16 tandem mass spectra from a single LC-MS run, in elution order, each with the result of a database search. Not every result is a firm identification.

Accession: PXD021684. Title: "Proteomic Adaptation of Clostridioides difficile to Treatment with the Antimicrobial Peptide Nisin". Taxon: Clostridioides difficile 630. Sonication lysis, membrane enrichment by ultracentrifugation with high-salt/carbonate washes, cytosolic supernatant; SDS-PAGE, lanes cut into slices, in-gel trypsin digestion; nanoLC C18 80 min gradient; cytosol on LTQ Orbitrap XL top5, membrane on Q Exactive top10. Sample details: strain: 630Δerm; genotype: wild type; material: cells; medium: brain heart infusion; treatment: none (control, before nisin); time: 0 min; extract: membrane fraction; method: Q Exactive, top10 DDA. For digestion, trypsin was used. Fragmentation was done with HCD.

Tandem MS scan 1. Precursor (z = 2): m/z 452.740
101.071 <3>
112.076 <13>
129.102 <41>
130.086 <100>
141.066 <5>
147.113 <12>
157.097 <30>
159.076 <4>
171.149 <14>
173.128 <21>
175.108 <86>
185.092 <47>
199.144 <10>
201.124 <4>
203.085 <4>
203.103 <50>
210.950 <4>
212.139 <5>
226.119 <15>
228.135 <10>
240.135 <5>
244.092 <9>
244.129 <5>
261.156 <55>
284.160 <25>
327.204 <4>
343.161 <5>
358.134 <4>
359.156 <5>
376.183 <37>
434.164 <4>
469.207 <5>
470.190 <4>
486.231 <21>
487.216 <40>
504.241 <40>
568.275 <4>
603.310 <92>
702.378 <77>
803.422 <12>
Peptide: TTVVQDNK (firm, 99%)
Mods: none; Molecular formula: C37H65N11O15; Backbone bonds with an ion: 7 of 7
Ion assignments:
immonium Q 101.071
y1-H2O 129.102
y1-NH3 130.086
y1 147.113
internal VV-CO 171.149
internal TV-CO 173.128
a2 175.108
b2-H2O 185.092
internal VV 199.144
internal TV 201.124
b2 203.103
internal VQ 228.135
internal QD 244.092
y2-NH3 244.129
y2 261.156
b3-H2O 284.160
internal VVQ 327.204
internal VQD 343.161
internal QDN 358.134
y3-NH3 359.156
y3 376.183
y4-H2O 486.231
y4-NH3 487.216
y4 504.241
y5 603.310
y6 702.378
y7 803.422

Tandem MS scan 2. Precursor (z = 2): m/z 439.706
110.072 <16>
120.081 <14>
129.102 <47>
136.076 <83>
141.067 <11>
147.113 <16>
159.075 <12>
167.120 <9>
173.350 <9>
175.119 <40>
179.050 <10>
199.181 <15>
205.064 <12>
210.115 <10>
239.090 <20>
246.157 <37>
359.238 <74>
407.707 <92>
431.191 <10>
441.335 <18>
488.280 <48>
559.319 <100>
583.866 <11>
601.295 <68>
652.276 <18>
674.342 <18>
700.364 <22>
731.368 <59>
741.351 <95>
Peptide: M(ox)GDAELAR (firm, 99%)
Mods: oxidation on M1; Molecular formula: C34H59N11O14S; Backbone bonds with an ion: 7 of 7
Ion assignments:
b2-CH4SO 141.067
y1 175.119
b2 205.064
y2 246.157
y3 359.238
precursor-CH4SO 2+ 407.707
precursor-NH3 2+ 431.191
y4 488.280
y5 559.319
y6 674.342
y7 731.368

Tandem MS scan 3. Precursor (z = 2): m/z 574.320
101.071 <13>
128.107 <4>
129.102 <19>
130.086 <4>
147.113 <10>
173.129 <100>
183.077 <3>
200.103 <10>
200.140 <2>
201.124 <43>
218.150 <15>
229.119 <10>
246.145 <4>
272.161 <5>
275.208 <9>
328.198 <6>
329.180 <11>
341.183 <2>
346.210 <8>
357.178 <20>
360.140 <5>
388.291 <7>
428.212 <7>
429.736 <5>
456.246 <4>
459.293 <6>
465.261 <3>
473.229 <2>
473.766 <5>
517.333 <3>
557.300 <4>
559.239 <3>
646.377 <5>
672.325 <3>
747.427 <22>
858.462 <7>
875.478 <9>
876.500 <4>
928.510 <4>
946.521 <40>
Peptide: SIAQTEEIKK with an M+1 precursor (good, 90%)
Mods: none; Molecular formula: C49H87N13O18; Backbone bonds with an ion: 8 of 9
Ion assignments:
immonium Q 101.071
y1-H2O 129.102
y1-NH3 130.086
y1 147.113
a2 173.129
internal AQ 200.103
b2 201.124
b3 272.161
y2 275.208
internal TEE 360.140
y3 388.291
y7-NH3 2+ 429.736
y8 2+ 473.766
y4 517.333
y5 646.377
y6 747.427
y7-NH3 858.462
y7 875.478
y8-H2O 928.510
y8 946.521

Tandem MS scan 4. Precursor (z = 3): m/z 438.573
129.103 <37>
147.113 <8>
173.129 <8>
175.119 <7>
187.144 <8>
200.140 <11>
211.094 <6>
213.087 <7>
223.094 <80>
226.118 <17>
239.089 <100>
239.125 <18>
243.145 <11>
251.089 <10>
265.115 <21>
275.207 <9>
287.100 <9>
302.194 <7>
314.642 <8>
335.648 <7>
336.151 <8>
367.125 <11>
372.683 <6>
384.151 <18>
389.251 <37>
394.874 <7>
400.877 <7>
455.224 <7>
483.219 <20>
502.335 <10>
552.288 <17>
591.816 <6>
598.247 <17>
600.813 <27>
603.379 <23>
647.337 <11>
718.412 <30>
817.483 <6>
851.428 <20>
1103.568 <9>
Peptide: IPN(deam)GNVDTINKK (good, 85%); or IPNGN(deam)VDTINKK (speculative, 10%)
Positional isomers that this scan does not fully resolve.
Mods: deamidation on N3; Molecular formula: C56H96N16O20; Backbone bonds with an ion: 9 of 11
Ion assignments (first sequence):
y1-H2O 129.103
y1 147.113
y2 275.207
internal N(deam)GN 287.100
y5 2+ 302.194
internal PN(deam)GN 384.151
y3 389.251
y11 3+ 400.877
internal PN(deam)GNV 483.219
y4 502.335
y10 2+ 552.288
y11-H2O 2+ 591.816
internal PN(deam)GNVD 598.247
y11 2+ 600.813
y5 603.379
y6 718.412
y7 817.483
y10 1103.568

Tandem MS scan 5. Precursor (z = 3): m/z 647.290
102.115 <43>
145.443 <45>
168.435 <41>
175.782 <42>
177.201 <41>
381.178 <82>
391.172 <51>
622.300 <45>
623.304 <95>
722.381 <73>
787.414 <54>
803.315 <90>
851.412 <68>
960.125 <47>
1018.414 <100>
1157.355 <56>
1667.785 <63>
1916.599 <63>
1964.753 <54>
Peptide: GREDESETNAEVIEM(ox)SK (good, 90%)
Mods: oxidation on M15; Molecular formula: C76H126N22O35S; Backbone bonds with an ion: 6 of 16
Ion assignments:
y3 381.178
y5 623.304
y6 722.381
y7-CH4SO 787.414
b7 803.315
y7 851.412
b9 1018.414

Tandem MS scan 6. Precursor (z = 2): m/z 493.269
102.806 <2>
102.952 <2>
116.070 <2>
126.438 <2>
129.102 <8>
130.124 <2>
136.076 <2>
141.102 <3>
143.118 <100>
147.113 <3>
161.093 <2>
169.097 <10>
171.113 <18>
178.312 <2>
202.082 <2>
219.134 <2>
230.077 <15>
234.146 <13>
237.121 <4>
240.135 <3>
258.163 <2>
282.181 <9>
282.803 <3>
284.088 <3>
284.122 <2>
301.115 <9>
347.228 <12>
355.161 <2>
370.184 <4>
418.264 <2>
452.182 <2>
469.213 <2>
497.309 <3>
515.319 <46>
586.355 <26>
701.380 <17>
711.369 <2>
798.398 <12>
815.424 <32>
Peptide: GINDAPALSK (firm, 99%)
Mods: none; Molecular formula: C42H72N12O15; Backbone bonds with an ion: 8 of 9
Ion assignments:
y1-H2O 129.102
internal AP-CO 141.102
a2 143.118
y1 147.113
internal AP 169.097
b2 171.113
internal ND-CO 202.082
internal ND 230.077
y2 234.146
internal APA 240.135
y5 2+ 258.163
internal PAL 282.181
internal DAP 284.122
internal NDA 301.115
y3 347.228
internal DAPA 355.161
y4 418.264
y5-H2O 497.309
y5 515.319
y6 586.355
y7 701.380
y8-NH3 798.398
y8 815.424

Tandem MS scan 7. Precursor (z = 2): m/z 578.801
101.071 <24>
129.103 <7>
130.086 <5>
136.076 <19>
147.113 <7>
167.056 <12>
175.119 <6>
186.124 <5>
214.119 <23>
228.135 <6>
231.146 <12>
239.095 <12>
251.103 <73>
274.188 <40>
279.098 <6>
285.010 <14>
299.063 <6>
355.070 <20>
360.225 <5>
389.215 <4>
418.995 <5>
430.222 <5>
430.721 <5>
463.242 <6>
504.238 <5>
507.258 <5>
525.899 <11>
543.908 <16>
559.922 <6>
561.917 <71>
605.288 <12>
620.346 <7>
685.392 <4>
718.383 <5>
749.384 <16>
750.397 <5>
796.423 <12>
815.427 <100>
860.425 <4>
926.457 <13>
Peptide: GGVQPLTDDVR (firm, 99%)
Mods: none; Molecular formula: C48H81N15O18; Backbone bonds with an ion: 7 of 10
Ion assignments:
immonium Q 101.071
y1 175.119
a3 186.124
b3 214.119
y2 274.188
y3 389.215
y8-H2O 2+ 463.242
y4 504.238
y5 605.288
y7 815.427
y8-NH3 926.457

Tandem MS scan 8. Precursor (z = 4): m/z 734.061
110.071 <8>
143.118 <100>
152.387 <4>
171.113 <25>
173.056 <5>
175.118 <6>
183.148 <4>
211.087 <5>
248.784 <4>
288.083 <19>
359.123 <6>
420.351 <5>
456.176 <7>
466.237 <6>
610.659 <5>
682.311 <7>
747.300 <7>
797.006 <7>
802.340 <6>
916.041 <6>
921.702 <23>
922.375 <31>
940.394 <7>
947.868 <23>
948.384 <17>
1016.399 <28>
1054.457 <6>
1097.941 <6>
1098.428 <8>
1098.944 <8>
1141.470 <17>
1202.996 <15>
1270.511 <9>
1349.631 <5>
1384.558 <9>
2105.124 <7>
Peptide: AVN(deam)GDAPIYHGGDGSHNESNEESESGFR (good, 90%)
Mods: deamidation on N3; Molecular formula: C120H173N37O50; Backbone bonds with an ion: 12 of 27
Ion assignments:
immonium H 110.071
a2 143.118
b2 171.113
internal N(deam)G 173.056
y1 175.118
internal N(deam)GD 288.083
y4 466.237
y6 682.311
y22 3+ 802.340
y26 3+ 921.702
y8-H2O 922.375
y8 940.394
y18 2+ 947.868
y19 2+ 1016.399
y20 2+ 1097.941
y10 1141.470
y22 2+ 1202.996
y11 1270.511
y12 1384.558

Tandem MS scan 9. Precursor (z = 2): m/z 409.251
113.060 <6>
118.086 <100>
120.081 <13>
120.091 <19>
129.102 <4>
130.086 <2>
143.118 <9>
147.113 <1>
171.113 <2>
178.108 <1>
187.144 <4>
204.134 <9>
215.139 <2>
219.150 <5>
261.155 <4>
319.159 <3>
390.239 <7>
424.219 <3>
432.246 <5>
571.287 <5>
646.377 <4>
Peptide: GLTILDGK with an M+1 precursor (good, 90%)
Mods: none; Molecular formula: C36H65N9O12; Backbone bonds with an ion: 5 of 7
Ion assignments:
y1-H2O 129.102
y1-NH3 130.086
a2 143.118
y1 147.113
b2 171.113
y2 204.134
y3 319.159
y4 432.246
y6 646.377

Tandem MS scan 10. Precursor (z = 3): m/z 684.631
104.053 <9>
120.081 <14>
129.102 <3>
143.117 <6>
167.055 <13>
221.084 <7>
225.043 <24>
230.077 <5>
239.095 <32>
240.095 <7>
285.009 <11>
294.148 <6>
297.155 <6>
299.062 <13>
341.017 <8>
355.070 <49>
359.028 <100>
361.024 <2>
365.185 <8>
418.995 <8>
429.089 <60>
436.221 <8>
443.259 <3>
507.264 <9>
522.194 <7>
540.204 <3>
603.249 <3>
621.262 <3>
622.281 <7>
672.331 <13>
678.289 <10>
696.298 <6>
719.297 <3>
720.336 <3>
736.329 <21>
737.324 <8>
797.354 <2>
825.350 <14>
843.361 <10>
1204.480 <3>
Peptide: EN(deam)GHTVGFMGDGINDAAAM(ox)K (good, 85%)
Mods: deamidation on N2 and oxidation on M19; Molecular formula: C84H130N24O32S2; Backbone bonds with an ion: 9 of 19
Ion assignments:
immonium M 104.053
immonium F 120.081
y1-H2O 129.102
internal GDG 230.077
y2 294.148
y3 365.185
y4 436.221
y5-CH4SO 443.259
y5 507.264
b5-H2O 522.194
b5 540.204
b6-H2O 621.262
y6 622.281
y7-CH4SO 672.331
b7-H2O 678.289
b7 696.298
y7-NH3 719.297
y7 736.329
b8-H2O 825.350
b8 843.361

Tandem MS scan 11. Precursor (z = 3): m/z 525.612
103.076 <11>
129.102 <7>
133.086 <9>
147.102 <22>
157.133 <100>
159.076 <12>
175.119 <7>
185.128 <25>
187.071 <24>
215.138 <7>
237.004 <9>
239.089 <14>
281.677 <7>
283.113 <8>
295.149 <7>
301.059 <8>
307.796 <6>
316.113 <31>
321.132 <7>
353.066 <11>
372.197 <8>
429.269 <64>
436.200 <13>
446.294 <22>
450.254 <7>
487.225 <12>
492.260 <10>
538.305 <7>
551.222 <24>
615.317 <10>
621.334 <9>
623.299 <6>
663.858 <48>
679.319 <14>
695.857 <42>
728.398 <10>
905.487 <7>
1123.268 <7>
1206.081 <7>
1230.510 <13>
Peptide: AIGEELGLLKN(deam)NM(ox)R (good, 95%)
Mods: deamidation on N11 and oxidation on M13; Molecular formula: C66H115N19O23S; Backbone bonds with an ion: 7 of 13
Ion assignments:
a2 157.133
y1 175.119
b2 185.128
internal GEE 316.113
y3-CH4SO 372.197
y3 436.200
y4-CH4SO 487.225
y9 2+ 538.305
y4 551.222
y5-CH4SO 615.317
y12-CH4SO 2+ 663.858
y5 679.319
y12 2+ 695.857
y7 905.487

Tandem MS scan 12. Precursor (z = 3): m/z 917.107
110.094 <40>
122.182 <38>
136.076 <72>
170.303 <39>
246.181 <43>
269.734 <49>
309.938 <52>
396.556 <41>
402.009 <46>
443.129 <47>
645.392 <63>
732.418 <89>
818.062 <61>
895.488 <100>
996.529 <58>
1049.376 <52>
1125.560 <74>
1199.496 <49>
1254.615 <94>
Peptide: YQQEYLGNVN(deam)GQVEETYSGQTIVK with an M+1 precursor (fair, 65%); or YQQEYLGN(deam)VNGQVEETYSGQTIVK with an M+1 precursor (speculative, 10%); or YQ(deam)QEYLGNVNGQVEETYSGQTIVK with an M+1 precursor (speculative, 5%)
Ion assignments (first sequence):
immonium Y 136.076
y2 246.181
y6 645.392
y7 732.418
y8 895.488
y9 996.529
y10 1125.560
y11 1254.615

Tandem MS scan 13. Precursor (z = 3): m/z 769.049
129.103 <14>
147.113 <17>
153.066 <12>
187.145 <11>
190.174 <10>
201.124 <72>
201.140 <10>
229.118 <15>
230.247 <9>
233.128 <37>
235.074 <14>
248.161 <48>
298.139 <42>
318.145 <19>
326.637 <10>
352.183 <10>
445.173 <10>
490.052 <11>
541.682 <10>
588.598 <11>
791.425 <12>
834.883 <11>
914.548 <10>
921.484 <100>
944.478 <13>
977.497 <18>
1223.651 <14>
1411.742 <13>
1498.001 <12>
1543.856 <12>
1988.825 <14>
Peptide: DLSM(ox)PYGISTDYDKLIVETK with an M+1 precursor (good, 90%)
Mods: oxidation on M4; Molecular formula: C102H162N22O36S; Backbone bonds with an ion: 7 of 19
Ion assignments:
y1-H2O 129.103
y1 147.113
a2 201.124
b2 229.118
internal SM(ox) 235.074
y2 248.161
b3-H2O 298.139
internal PYG 318.145
b4-H2O 445.173
y14 2+ 791.425
y16 2+ 921.484
y10 1223.651
y12 1411.742

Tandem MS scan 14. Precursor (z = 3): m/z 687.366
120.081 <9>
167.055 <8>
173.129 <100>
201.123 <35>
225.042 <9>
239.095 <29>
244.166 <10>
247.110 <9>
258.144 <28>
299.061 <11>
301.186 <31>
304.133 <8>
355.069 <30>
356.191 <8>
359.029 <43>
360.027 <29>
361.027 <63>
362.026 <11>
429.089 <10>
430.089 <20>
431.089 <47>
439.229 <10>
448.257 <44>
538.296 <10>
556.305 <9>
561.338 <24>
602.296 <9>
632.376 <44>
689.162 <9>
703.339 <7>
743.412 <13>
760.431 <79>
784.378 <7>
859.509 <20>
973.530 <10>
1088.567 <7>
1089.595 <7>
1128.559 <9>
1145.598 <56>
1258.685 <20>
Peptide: SLGAAGVM(ox)VIGN(deam)NVQAIFGPK (tentative, 55%); or SLGAAGVM(ox)VIGNN(deam)VQAIFGPK (tentative, 45%)
Positional isomers that this scan does not fully resolve.
Ion assignments (first sequence):
immonium F 120.081
a2 173.129
b2 201.123
y2 244.166
internal VM(ox) 247.110
b3 258.144
y3 301.186
internal GVM(ox) 304.133
b6-H2O 439.229
y4 448.257
b7-H2O 538.296
b7 556.305
y5 561.338
y6 632.376
b8 703.339
y7-NH3 743.412
y7 760.431
y8 859.509
y9 973.530
y10 1088.567
y11-NH3 1128.559
y11 1145.598
y12 1258.685

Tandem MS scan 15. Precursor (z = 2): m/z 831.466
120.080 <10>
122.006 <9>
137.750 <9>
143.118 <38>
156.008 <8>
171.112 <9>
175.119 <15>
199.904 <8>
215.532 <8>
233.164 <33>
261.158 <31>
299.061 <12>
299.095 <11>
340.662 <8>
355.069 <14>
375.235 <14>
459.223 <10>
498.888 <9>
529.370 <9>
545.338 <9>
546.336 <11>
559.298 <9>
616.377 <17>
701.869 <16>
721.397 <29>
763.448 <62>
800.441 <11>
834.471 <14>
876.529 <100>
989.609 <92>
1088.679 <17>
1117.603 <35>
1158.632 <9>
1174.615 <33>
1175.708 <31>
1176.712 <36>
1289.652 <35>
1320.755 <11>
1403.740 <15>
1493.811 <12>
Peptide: GIGN(deam)GSSVIIFAGIISR (good, 90%)
Mods: deamidation on N4; Molecular formula: C74H124N20O23; Backbone bonds with an ion: 11 of 16
Ion assignments:
immonium F 120.080
a2 143.118
b2 171.112
y1 175.119
internal IF-CO 233.164
internal IF 261.158
y3 375.235
y5 545.338
y6 616.377
y7 763.448
y8 876.529
y9 989.609
y10 1088.679
b12 1117.603
b13 1174.615
y11 1175.708
y11 iso1 1176.712

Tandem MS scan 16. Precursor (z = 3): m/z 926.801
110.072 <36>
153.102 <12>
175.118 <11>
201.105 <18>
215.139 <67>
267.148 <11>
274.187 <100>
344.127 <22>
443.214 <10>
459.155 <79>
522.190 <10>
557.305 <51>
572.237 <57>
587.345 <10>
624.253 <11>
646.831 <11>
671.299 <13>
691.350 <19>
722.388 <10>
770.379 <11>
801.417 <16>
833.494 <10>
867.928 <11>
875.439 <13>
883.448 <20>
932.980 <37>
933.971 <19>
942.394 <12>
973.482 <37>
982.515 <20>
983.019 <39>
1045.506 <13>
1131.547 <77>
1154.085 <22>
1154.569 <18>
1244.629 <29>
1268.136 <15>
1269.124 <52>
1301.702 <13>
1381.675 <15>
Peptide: ELPMDDLVVGDIVHLSAGDMIPADVR with an M+1 precursor (tentative, 50%); or EIPMDDLVVGDIVHLSAGDMIPADVR with an M+1 precursor (tentative, 50%)
The I/L forms fit the peaks equally well.
Ion assignments (first sequence):
immonium H 110.072
y1 175.118
a2 215.139
y2 274.187
internal PMD 344.127
internal DDLV 443.214
internal PMDD 459.155
y5 557.305
internal PMDDL 572.237
y13 2+ 691.350
y7 801.417
y17 2+ 883.448
y18 2+ 932.980
y9 973.482
y19 2+ 982.515
y19 2+ iso1 983.019
b20-H2O 2+ 1045.506
y11 1131.547
y22 2+ 1154.085
y12 1244.629
y24 2+ 1268.136
y13 1381.675